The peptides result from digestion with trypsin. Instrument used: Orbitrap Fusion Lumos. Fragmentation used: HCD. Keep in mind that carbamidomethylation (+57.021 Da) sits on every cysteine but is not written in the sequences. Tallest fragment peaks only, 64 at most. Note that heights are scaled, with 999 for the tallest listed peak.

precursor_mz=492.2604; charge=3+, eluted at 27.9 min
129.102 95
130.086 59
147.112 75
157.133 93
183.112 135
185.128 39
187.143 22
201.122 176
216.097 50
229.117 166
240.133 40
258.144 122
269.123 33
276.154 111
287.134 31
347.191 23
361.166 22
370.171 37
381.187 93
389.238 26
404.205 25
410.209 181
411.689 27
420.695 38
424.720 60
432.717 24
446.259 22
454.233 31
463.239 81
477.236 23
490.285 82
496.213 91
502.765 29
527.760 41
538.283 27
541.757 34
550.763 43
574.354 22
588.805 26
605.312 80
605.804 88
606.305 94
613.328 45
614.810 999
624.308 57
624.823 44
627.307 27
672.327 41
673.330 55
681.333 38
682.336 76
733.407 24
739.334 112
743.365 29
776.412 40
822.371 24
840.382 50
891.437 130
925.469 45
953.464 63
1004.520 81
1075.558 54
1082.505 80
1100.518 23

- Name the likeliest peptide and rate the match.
  LANTAIDSDKVAEK
P(correct): 99%

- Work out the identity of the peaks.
  891.437  y8+
258.144  y2-H2O+
276.154  y2+
129.102  y1-H2O+
157.133  a2+
1004.520  y9+
682.336  b7-NH3+
147.112  y1+
130.086  y1-NH3+
1075.558  y10+
776.412  y7+
185.128  b2+
269.123  int(ANT-H2O)
287.134  int(ANT)
502.765  y9++
538.283  y10++
588.805  y11++
347.191  y3+
446.259  y4+
574.354  y5+

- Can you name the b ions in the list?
  b2.